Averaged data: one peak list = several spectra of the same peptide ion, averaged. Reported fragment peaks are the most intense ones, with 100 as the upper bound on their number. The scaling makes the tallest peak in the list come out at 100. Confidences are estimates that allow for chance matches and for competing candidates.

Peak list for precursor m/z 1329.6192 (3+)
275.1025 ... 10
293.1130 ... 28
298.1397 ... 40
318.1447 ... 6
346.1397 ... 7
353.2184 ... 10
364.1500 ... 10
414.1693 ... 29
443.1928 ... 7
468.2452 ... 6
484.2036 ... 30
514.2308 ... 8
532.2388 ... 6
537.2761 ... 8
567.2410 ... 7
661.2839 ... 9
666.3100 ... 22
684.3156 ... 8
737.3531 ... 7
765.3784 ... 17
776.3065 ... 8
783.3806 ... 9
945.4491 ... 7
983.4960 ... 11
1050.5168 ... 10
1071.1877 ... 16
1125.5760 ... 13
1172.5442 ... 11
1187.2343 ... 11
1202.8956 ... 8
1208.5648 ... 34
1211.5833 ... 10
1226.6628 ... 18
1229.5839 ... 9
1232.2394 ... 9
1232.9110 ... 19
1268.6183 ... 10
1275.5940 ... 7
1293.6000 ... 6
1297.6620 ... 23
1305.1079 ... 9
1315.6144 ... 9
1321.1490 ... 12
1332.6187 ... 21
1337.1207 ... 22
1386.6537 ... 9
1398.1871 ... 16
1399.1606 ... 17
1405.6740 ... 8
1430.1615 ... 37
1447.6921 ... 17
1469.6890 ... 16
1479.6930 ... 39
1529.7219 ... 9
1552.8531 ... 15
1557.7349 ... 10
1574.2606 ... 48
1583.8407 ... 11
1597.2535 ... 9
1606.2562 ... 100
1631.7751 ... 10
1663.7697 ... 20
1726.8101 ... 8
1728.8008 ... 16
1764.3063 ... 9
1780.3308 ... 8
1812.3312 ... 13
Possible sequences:
  EYAPAEDPGVVSVSEIYQYYKEHGYETVVM(+15.99)GASFR (confidence 99%)
Elemental formula: C180H260N42O59S
Matched intensity: 69%
Fragment annotation: 275.1025 (b2-H2O) | 293.1130 (b2) | 298.1397 (PAE internal) | 346.1397 (b3-H2O) | 353.2184 (PGVV internal) | 364.1500 (b3) | 443.1928 (b4-H2O) | 514.2308 (b5-H2O) | 532.2388 (b5) | 537.2761 (y5) | 567.2410 (PAEDPG internal) | 661.2839 (b6) | 666.3100 (y6-H2O) | 684.3156 (y6) | 765.3784 (y7-H2O) | 776.3065 (b7) | 783.3806 (y7) | 945.4491 (y16^2) | 983.4960 (y9) | 1172.5442 (y19^2) | 1208.5648 (y32^3) | 1232.2394 (y33^3) | 1268.6183 (y12-CH4SO) | 1275.5940 (y11) | 1293.6000 (y21^2) | 1305.1079 (y22-CH4SO^2) | 1315.6144 (y12-NH3) | 1332.6187 (y12) | 1337.1207 (y22^2) | 1386.6537 (y23^2) | 1405.6740 (y13-CH4SO) | 1430.1615 (y24^2) | 1447.6921 (y25-CH4SO^2) | 1469.6890 (y13) | 1479.6930 (y25^2) | 1557.7349 (y27^2) | 1574.2606 (y28-CH4SO^2) | 1597.2535 (y28-H2O^2) | 1606.2562 (y28^2) | 1631.7751 (y29-CH4SO^2) | 1663.7697 (y29^2) | 1726.8101 (y15) | 1780.3308 (y32-CH4SO^2) | 1812.3312 (y32^2)

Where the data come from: The material is from Escherichia coli. Acquired with HCD fragmentation.